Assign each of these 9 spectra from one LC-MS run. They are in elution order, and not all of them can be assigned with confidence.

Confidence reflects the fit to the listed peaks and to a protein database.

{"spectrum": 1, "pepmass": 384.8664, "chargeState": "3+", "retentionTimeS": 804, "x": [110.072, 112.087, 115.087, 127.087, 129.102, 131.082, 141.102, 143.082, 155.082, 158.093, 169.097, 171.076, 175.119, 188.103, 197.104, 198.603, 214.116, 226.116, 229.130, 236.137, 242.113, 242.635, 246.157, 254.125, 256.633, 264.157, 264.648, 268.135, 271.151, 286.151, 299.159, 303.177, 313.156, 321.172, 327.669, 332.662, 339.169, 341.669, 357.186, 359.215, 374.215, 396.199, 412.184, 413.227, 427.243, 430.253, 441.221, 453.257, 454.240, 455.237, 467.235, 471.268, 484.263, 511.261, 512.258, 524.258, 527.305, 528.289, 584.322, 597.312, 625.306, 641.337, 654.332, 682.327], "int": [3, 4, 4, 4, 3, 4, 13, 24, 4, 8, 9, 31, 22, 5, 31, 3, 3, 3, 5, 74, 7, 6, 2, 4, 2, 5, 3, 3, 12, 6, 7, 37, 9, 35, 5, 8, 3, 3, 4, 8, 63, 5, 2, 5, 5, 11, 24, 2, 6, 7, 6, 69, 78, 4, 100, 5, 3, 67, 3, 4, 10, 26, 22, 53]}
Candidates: no peptide assigned

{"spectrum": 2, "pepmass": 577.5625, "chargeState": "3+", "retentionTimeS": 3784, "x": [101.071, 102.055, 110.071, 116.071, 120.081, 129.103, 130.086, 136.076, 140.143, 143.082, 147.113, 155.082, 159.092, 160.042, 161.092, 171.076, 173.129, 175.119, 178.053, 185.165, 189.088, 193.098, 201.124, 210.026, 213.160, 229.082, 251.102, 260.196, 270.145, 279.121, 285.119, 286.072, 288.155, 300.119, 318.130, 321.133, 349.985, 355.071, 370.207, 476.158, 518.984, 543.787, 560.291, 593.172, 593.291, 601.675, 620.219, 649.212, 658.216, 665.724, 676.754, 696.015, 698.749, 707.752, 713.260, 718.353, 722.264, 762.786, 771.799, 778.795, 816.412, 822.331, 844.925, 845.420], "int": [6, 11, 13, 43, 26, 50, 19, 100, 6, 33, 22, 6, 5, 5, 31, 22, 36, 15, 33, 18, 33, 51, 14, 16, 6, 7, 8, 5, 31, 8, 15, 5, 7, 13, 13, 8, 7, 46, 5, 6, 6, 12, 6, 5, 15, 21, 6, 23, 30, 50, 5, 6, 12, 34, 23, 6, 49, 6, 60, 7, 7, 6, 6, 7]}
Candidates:
- STVISYEC[Carbamidomethyl]C[Carbamidomethyl]PGYEK plus a calcium ion in place of two protons (+37.947 Da), site not determined (40%)
Annotation: 102.055 = immonium E, 129.103 = y1-H2O, 130.086 = y1-NH3, 136.076 = immonium Y, 147.113 = y1, 161.092 = a2, 171.076 = b2-H2O, 189.088 = b2, 270.145 = b3-H2O, 288.155 = b3, 593.291 = y5, 665.724 = y10^2, 713.260 = y11-H2O^2, 722.264 = y11^2, 762.786 = y12-H2O^2, 771.799 = y12^2, 822.331 = y13^2

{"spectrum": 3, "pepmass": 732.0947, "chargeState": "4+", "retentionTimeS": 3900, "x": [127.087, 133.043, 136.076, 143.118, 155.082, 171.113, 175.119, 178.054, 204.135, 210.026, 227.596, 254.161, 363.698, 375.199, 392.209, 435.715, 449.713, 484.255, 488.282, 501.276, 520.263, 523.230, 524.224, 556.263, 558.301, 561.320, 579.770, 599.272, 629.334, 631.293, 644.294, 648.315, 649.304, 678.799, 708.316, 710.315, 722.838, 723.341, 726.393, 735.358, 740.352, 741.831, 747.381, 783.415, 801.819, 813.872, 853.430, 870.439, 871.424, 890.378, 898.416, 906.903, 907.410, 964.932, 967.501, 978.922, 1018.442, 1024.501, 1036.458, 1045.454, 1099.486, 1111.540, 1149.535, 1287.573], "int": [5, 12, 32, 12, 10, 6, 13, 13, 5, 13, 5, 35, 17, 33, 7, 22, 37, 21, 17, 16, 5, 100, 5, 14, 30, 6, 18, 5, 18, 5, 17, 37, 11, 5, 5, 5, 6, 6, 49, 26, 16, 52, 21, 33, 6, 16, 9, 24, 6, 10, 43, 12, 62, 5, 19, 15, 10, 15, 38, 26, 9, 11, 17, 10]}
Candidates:
- IGDTWRRP[Oxidation]HETGGYMLEC[Carbamidomethyl]VC[Carbamidomethyl]LGNGK selected as M+3 (55%)
- IGDTW[Oxidation]RRPHETGGYMLEC[Carbamidomethyl]VC[Carbamidomethyl]LGNGK selected as M+3 (20%)
- IGDTWRRPHETGGYM[Oxidation]LEC[Carbamidomethyl]VC[Carbamidomethyl]LGNGK selected as M+3 (10%)
Annotation, taking the likeliest candidate: 133.043 = immonium C(cam), 136.076 = immonium Y, 143.118 = a2, 171.113 = b2, 204.135 = y2, 375.199 = y4, 488.282 = y5, 631.293 = y6-NH3, 648.315 = y6, 740.352 = b13^2, 741.831 = y13-H2O^2, 747.381 = y7, 890.378 = y8-NH3, 907.410 = y8, 1018.442 = y9-H2O, 1036.458 = y9, 1149.535 = y10

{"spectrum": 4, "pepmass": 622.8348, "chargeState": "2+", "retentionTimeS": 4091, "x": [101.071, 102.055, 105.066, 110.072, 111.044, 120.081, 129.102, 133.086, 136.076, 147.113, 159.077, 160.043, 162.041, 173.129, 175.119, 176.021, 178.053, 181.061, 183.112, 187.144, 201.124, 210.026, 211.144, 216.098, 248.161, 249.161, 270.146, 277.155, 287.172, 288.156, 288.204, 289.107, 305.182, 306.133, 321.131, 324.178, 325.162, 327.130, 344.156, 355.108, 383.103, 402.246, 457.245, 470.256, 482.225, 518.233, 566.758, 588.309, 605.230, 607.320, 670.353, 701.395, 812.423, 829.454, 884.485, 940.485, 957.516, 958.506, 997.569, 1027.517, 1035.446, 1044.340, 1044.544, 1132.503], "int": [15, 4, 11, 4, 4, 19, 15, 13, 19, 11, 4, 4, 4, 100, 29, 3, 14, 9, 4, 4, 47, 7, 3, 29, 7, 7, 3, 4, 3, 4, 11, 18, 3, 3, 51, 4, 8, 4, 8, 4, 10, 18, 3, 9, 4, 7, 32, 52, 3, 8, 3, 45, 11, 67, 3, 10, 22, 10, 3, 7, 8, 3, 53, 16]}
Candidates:
- SLSQQIE[Carbamidomethyl]NIR (90%)
Annotation: 101.071 = immonium Q, 173.129 = a2, 175.119 = y1, 183.112 = b2-H2O, 201.124 = b2, 216.098 = int. SQ, 270.146 = b3-H2O, 288.156 = b3, 288.204 = y2, 344.156 = int. SQQ, 402.246 = y3, 470.256 = y7-H2O^2, 588.309 = y4, 701.395 = y5, 812.423 = y6-NH3, 829.454 = y6, 940.485 = y7-NH3, 957.516 = y7, 1027.517 = y8-NH3, 1044.544 = y8

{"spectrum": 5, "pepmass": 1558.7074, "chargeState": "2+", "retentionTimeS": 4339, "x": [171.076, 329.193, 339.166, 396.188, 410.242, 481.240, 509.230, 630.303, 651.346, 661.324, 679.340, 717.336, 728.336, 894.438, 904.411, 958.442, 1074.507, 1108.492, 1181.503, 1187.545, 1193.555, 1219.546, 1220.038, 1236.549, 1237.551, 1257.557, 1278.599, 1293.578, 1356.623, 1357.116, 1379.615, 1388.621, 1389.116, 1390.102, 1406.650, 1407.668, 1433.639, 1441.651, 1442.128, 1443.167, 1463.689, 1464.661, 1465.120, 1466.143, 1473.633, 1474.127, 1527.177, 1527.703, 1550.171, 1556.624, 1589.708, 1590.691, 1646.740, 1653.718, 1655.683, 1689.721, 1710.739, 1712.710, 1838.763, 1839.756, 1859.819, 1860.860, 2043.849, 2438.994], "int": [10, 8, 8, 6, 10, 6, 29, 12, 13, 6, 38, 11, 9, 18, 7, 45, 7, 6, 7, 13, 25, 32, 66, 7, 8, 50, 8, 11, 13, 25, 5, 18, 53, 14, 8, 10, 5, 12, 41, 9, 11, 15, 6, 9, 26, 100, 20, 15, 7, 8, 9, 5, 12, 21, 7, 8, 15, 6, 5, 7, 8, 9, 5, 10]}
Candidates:
- GLP[Oxidation]GP[Oxidation]PGAP[Oxidation]GPQGFQGPP[Oxidation]GEP[Oxidation]GEP[Oxidation]GASGPM[Oxidation]GPR (20%)
- GLP[Oxidation]GPP[Oxidation]GAP[Oxidation]GPQGFQGP[Oxidation]PGEP[Oxidation]GEP[Oxidation]GASGPM[Oxidation]GPR (15%)
Annotation, taking the likeliest candidate: 329.193 = y3, 339.166 = int. P[Oxidation]PGA, 396.188 = int. P[Oxidation]GPQ, 630.303 = y6, 651.346 = a8, 661.324 = b8-H2O, 679.340 = b8, 717.336 = y7, 894.438 = y10-CH4SO, 958.442 = y10, 1074.507 = b12, 1187.545 = y25-CH4SO^2, 1193.555 = y13-CH4SO, 1219.546 = y25^2, 1220.038 = y25^2 13C, 1257.557 = y13, 1278.599 = b14, 1356.623 = y29-CH4SO^2, 1357.116 = y29-CH4SO^2 13C, 1379.615 = y29-H2O^2, 1388.621 = y29^2, 1389.116 = y29^2 13C, 1406.650 = b15, 1441.651 = y31-CH4SO^2, 1463.689 = b16, 1464.661 = y31-H2O^2, 1465.120 = y31-NH3^2, 1473.633 = y31^2, 1550.171 = prec-NH3^2, 1646.740 = y18-CH4SO, 1653.718 = y17, 1710.739 = y18

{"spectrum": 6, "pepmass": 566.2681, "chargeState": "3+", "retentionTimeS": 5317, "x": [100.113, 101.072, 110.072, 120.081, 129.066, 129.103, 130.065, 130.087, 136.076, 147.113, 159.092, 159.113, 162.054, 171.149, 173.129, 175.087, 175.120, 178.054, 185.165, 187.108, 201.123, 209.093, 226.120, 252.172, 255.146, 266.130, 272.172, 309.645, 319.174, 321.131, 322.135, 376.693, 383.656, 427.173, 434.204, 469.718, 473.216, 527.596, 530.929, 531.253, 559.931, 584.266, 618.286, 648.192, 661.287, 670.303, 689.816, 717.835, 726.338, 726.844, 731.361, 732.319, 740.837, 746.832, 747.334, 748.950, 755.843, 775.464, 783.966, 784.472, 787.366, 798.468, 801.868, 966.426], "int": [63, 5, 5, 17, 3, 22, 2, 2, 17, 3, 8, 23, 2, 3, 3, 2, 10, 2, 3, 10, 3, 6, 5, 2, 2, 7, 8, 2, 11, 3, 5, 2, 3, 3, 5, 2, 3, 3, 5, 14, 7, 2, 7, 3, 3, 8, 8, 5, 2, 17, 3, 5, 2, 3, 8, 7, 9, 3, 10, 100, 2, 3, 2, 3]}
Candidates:
- SVNGQIESLISPDGSR plus a potassium ion in place of a proton (+37.956 Da), site not determined (90%)
Annotation: 101.072 = immonium Q, 159.113 = a2, 175.120 = y1, 187.108 = b2, 209.093 = y4-NH3^2, 266.130 = y5^2, 309.645 = y6^2, 319.174 = y3, 434.204 = y4, 531.253 = y5, 618.286 = y6, 670.303 = y12^2, 689.816 = y13-H2O^2, 731.361 = y7, 746.832 = y14-H2O^2, 747.334 = y14-NH3^2, 755.843 = y14^2, 966.426 = b9

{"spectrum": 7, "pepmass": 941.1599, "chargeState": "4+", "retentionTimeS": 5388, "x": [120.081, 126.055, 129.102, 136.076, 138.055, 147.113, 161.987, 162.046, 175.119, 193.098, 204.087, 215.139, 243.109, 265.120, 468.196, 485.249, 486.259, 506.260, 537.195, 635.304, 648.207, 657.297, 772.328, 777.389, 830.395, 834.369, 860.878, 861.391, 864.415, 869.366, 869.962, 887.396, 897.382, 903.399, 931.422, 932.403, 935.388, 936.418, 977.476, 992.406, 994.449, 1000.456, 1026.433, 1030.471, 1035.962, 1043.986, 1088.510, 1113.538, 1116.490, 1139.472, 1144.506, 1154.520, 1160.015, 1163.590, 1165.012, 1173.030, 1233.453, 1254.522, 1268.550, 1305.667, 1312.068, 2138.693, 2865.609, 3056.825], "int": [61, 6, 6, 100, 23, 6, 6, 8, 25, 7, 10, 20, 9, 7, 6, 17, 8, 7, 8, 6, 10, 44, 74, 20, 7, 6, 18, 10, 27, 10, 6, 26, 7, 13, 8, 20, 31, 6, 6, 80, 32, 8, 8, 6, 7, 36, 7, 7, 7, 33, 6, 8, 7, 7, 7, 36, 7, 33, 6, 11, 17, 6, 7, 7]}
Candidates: no reliable match

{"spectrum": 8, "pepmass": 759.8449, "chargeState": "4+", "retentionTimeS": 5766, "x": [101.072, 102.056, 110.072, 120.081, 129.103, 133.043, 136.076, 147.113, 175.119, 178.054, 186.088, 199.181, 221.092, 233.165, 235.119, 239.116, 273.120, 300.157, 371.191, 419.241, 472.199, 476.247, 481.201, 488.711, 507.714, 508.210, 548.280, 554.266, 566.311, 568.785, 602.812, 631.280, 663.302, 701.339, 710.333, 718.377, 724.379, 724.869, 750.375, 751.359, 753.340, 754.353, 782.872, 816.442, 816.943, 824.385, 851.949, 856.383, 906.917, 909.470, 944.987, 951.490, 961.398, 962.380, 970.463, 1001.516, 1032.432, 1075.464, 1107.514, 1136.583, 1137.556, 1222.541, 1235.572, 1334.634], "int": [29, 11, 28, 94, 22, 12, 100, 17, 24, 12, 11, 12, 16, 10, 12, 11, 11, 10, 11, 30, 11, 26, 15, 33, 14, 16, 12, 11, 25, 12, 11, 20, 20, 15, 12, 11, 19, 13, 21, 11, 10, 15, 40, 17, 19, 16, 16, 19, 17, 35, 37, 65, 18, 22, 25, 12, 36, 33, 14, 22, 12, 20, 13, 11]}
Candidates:
- YGFC[Carbamidomethyl]PHEALFTM[Oxidation]GGNAEGQPC[Carbamidomethyl]KFPFR selected as M+2 (90%)
Annotation: 101.072 = immonium Q, 102.056 = immonium E, 110.072 = immonium H, 120.081 = immonium F, 133.043 = immonium C(cam), 136.076 = immonium Y, 175.119 = y1, 186.088 = int. NA, 221.092 = b2, 235.119 = int. PH, 419.241 = y3, 476.247 = y7^2, 548.280 = int. PHEAL, 566.311 = y4, 568.785 = y9^2, 754.353 = y13^2, 782.872 = y14^2, 824.385 = y15-CH4SO^2, 856.383 = y15^2, 906.917 = y16^2, 951.490 = y7, 962.380 = b8, 1075.464 = b9, 1136.583 = y9, 1222.541 = b10

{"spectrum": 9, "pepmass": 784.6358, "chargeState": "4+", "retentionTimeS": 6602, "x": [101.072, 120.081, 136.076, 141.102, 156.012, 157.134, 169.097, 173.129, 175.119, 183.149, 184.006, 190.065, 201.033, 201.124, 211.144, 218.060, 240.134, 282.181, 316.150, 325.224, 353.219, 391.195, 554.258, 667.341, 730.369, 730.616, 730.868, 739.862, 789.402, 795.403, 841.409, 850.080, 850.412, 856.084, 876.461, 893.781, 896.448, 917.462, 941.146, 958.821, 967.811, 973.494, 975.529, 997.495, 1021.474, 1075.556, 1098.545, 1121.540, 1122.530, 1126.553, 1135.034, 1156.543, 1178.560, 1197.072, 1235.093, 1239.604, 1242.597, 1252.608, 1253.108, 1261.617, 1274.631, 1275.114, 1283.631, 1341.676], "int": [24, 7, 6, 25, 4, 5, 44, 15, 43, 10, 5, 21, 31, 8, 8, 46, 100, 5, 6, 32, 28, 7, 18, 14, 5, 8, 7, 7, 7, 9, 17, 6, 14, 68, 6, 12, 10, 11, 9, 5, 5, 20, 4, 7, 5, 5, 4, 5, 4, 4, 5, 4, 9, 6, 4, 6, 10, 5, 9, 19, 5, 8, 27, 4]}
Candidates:
- GC[Carbamidomethyl]PAALPLSNLYETLGVVGSTTTQLYTDR with a potassium ion in place of a proton (+37.956 Da); the site is not settled (90%)
Annotation: 101.072 = immonium Q, 136.076 = immonium Y, 175.119 = y1, 190.065 = a2, 218.060 = b2, 240.134 = int. PAA, 282.181 = int. ALP, 353.219 = int. PAAL, 391.195 = y3, 554.258 = y4, 667.341 = y5, 730.369 = y27^4, 730.616 = y27^4 13C, 730.868 = y27^4 13C2, 795.403 = y6, 896.448 = y7, 997.495 = y8, 1021.474 = y18^2, 1098.545 = y9, 1135.034 = y20^2, 1178.560 = y21^2, 1235.093 = y22^2, 1242.597 = y11, 1274.631 = y23-H2O^2, 1275.114 = y23-NH3^2, 1283.631 = y23^2, 1341.676 = y12

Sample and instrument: The digest was prepared with trypsin. Run on Q Exactive.